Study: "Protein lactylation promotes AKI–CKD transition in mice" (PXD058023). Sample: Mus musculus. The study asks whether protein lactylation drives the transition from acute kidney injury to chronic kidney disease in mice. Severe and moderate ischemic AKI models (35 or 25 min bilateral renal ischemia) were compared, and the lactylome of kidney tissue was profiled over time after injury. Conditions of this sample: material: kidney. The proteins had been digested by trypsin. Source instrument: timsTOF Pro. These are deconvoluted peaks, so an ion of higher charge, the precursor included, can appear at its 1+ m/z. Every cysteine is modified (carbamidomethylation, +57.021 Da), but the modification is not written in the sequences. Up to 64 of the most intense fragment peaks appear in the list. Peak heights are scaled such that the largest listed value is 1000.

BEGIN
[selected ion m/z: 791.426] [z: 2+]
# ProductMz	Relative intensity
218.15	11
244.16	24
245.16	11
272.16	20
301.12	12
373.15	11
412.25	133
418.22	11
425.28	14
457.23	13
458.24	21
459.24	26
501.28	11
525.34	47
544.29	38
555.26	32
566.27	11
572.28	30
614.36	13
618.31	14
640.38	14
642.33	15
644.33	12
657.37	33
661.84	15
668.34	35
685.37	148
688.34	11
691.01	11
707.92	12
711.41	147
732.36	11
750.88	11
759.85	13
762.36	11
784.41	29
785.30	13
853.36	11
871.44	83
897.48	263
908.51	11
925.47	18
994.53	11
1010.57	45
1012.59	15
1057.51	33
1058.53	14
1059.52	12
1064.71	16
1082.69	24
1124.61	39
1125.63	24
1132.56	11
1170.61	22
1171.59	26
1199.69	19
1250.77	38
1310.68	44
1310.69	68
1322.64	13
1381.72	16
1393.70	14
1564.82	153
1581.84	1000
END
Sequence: K(lac)AWNIWADIPAPK
Probability correct: 75%
Precursor neutral mass: 1580.837 Da
Annotation: 244.16 [y2], 412.25 [y4], 525.34 [y5], 640.38 [y6], 711.41 [y7], 897.48 [y8], 1010.57 [y9], 1124.61 [y10], 1310.69 [y11], 1381.72 [y12], 272.16 [b2], 458.24 [b3], 572.28 [b4], 685.37 [b5], 871.44 [b6], 1057.51 [b8], 1170.61 [b9], 555.26 [b4-17], 668.34 [b5-17], 925.47 [b7-17], 544.29 [a4], 657.37 [a5], 1581.84 [precursor]